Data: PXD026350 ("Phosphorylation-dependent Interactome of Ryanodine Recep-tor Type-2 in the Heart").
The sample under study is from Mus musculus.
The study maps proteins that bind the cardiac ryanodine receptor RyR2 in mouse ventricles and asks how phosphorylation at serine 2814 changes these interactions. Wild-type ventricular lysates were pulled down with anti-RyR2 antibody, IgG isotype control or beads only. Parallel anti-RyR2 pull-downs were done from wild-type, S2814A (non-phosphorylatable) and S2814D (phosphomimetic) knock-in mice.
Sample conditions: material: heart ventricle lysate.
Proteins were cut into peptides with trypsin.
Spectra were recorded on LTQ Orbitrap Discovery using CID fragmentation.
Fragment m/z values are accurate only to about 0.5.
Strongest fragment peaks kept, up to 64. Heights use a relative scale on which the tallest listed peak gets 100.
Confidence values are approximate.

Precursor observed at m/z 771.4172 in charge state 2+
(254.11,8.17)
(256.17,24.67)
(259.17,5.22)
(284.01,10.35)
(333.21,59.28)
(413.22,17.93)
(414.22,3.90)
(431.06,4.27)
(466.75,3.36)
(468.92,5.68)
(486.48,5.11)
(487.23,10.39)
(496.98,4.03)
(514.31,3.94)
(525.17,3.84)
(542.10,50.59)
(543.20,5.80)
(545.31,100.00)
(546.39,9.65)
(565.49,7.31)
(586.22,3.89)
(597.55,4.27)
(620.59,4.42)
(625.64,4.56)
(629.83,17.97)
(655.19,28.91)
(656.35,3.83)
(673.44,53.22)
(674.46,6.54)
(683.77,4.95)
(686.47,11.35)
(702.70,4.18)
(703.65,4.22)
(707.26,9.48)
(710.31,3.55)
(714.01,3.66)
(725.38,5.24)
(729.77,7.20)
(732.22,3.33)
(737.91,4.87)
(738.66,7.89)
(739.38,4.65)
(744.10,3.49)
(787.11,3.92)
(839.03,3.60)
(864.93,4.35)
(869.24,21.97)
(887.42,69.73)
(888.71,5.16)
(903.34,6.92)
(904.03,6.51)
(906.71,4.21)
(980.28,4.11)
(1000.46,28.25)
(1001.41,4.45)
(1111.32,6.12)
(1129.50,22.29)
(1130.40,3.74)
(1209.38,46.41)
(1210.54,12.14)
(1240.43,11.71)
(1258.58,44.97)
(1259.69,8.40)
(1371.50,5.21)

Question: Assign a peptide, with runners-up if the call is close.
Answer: [+57.0215]-IIEELDVKPDGTR
Posterior probability: 0.90

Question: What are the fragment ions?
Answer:
m/z 256.17: a2
m/z 259.17: y2-NH3
m/z 284.01: b2
m/z 333.21: y3
m/z 413.22: b3
m/z 414.22: b3 iso1
m/z 431.06: y4-NH3
m/z 514.31: a4
m/z 542.10: b4
m/z 543.20: b4 iso1
m/z 545.31: y5
m/z 546.39: y5 iso1
m/z 629.83: y11^2
m/z 655.19: b5
m/z 673.44: y6
m/z 674.46: y6 iso1
m/z 686.47: y12^2
m/z 869.24: b7
m/z 887.42: y8
m/z 1000.46: y9
m/z 1001.41: y9 iso1
m/z 1129.50: y10
m/z 1130.40: y10 iso1
m/z 1209.38: b10
m/z 1210.54: b10 iso1
m/z 1240.43: y11-H2O
m/z 1258.58: y11
m/z 1259.69: y11 iso1
m/z 1371.50: y12

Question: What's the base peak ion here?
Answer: That peak, m/z 545.31, is y5: the last 5 residues (PDGTR), charge 1+.

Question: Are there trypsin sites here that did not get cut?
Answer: None present.

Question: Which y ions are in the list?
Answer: y3, y5, y6, y8, y9, y10, y11 and y12.

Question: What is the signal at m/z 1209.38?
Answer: The signal at m/z 1209.38 is annotated b10: the first 10 residues (IIEELDVKPD), charge 1+.